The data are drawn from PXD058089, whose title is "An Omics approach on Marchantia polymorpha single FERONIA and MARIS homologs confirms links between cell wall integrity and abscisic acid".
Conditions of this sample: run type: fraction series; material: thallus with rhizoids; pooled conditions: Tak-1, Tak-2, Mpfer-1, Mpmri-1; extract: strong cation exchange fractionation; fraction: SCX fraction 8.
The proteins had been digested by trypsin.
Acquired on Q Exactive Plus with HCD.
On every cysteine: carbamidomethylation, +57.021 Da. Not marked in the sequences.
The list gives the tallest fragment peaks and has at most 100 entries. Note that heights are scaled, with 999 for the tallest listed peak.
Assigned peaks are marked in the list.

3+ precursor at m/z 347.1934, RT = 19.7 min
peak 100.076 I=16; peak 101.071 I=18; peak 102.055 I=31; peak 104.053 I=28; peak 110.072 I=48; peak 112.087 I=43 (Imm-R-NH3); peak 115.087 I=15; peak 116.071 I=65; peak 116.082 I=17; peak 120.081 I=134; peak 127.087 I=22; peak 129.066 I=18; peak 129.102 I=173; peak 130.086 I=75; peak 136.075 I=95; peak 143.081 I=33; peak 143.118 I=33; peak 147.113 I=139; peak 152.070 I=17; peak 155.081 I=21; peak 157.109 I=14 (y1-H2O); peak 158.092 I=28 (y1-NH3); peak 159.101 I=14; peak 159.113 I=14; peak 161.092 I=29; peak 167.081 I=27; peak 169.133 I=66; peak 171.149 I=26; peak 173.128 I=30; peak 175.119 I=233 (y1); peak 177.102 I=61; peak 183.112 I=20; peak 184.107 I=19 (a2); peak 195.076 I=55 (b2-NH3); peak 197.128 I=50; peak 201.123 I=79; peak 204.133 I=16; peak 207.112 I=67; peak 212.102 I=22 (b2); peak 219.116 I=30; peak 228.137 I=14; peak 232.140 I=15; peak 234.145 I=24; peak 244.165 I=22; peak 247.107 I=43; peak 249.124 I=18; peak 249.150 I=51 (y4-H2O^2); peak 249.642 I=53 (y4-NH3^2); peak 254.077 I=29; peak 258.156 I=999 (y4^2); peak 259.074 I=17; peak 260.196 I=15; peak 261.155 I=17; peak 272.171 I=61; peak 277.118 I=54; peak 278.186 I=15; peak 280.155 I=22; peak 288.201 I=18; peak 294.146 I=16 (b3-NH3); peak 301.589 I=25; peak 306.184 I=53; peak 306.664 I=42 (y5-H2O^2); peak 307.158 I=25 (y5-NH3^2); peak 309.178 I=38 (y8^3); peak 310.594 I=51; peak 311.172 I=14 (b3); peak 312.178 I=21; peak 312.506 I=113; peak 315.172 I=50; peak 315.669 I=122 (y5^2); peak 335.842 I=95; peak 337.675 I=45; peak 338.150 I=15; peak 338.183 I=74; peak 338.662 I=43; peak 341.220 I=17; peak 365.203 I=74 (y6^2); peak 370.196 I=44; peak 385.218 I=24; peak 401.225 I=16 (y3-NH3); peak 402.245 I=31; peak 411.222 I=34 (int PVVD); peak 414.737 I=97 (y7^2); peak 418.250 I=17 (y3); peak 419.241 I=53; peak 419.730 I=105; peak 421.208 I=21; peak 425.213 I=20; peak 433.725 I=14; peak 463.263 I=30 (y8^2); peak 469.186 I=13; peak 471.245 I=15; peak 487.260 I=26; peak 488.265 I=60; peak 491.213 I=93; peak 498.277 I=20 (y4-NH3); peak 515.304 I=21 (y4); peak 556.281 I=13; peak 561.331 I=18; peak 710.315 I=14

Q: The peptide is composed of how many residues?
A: 9 residues long.

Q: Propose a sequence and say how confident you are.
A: NPVVDPSRR (prob. 0.99)